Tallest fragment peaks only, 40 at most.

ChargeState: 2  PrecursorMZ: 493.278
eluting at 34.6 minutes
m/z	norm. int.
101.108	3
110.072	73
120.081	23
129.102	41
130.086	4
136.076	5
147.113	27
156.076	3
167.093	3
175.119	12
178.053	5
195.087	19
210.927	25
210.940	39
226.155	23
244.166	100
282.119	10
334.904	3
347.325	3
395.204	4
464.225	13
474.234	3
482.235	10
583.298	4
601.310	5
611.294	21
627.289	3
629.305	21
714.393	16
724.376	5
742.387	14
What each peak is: 147.113 y1 | 244.166 y2 | 195.087 b2 | 282.119 b3 | 395.204 b4 | 482.235 b5 | 629.305 b6 | 742.387 b7 | 129.102 y1-H2O | 130.086 y1-NH3 | 226.155 y2-H2O | 464.225 b5-H2O | 611.294 b6-H2O | 724.376 b7-H2O | 167.093 a2 | 601.310 a6 | 714.393 a7 | 101.108 imm K | 110.072 imm H | 120.081 imm F
Likeliest peptide: HGSLSFLPK (prob. 99%)
Formula: C46H72N12O12
Explained intensity: 80%
Backbone bonds with an ion: 7 of 8
Measured neutral mass: 984.541 Da
Residues whose order the peaks leave open: H1-G2

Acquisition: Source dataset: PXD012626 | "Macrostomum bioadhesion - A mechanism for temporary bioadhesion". Sampled organism(s): Macrostomum lignano. Sample details: strain: DV1; material: tail tissue; extract: deglycosylated. Proteolytic enzyme: trypsin. Spectra were acquired by HCD fragmentation; the instrument was Q Exactive.